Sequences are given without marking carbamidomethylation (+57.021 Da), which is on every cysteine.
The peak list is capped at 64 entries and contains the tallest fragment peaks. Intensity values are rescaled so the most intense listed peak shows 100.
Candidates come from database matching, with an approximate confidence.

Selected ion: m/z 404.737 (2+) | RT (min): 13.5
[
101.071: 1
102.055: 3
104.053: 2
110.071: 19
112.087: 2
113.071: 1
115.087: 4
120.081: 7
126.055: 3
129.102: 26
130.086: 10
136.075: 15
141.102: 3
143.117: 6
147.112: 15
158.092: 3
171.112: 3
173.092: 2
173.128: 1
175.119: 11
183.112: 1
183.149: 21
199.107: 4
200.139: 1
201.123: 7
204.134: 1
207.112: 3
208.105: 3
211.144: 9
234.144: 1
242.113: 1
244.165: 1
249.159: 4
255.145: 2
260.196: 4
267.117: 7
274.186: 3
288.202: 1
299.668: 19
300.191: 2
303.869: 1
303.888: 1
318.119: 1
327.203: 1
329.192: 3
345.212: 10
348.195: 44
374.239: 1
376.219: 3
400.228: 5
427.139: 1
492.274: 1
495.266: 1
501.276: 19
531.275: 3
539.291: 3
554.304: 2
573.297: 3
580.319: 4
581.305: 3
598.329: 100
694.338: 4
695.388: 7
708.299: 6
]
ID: LPPTAGPR (firm)
Formula: C36H61N11O10
Bonds covered: 6 of 7
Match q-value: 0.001
Organism: Homo sapiens
Stretches of unproven order: G6-P7
Peak identities:
112.087 → Imm-R-NH3
158.092 → y1-NH3
171.112 → PT-CO internal
173.092 → TA internal
175.119 → y1
183.149 → a2
199.107 → PT internal
211.144 → b2
255.145 → y2-NH3
299.668 → y6^2
329.192 → y3
348.195 → y7^2
400.228 → y4
501.276 → y5
580.319 → y6-H2O
581.305 → y6-NH3
598.329 → y6
695.388 → y7

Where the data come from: The sample comes from Homo sapiens. The sample: material: right atrium biopsy; clinical group: mitral valve regurgitation; fraction: 12. The digesting enzyme was trypsin. MS2 spectra: HCD, acquired on Q Exactive.